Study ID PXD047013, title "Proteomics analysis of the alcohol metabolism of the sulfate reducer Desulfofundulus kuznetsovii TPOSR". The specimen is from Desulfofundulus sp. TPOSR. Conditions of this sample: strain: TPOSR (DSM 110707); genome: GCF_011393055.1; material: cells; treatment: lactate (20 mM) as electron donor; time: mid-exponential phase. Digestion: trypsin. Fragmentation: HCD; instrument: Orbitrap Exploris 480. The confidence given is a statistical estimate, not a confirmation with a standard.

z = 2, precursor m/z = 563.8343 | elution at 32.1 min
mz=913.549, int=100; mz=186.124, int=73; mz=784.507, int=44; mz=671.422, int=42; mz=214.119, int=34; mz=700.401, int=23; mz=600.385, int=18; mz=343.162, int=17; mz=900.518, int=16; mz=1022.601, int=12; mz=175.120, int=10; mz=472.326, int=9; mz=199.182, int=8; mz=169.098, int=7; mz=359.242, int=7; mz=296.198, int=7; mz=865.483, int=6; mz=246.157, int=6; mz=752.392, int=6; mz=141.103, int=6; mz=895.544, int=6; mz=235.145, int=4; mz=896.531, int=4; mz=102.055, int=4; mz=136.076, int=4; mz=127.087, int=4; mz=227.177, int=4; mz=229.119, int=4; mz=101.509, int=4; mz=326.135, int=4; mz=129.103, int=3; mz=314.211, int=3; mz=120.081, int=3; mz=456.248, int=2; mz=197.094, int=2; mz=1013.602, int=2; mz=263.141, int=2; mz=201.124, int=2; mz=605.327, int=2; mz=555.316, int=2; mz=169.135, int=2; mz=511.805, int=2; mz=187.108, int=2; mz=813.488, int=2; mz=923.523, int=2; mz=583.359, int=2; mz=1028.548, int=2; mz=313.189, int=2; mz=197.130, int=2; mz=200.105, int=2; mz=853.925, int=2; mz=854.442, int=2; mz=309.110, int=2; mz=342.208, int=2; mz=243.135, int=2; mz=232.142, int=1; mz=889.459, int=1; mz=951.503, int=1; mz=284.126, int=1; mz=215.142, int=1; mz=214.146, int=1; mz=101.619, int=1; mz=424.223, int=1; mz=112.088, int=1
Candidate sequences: {"NVELAQILAR": "99%"}
Monoisotopic mass: 1125.6506 Da | Mass error: +3.1 ppm | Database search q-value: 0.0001 | Residues the ladder does not order: N1-V2
Fragment ions: imm. E = 102.055, imm. R-NH3 = 112.088, y1 = 175.120, a2 = 186.124, b2-NH3 = 197.094, internal AQ = 200.105, internal VE-CO = 201.124, b2 = 214.119, internal VE = 229.119, internal EL = 243.135, y2 = 246.157, internal LAQ = 313.189, b3-NH3 = 326.135, b3 = 343.162, y3 = 359.242, b4 = 456.248, y4 = 472.326, parent-NH3++ = 555.316, y5-NH3 = 583.359, y5 = 600.385, y6 = 671.422, y7 = 784.507, y8-H2O = 895.544, y8-NH3 = 896.531, y8 = 913.549
Likely interfering peptide: ILSIPSELVR (2+, m/z 563.85): b2 = 227.177, b3 = 314.211, y6 = 700.401, y7 = 813.488, y8 = 900.518, y9 = 1013.602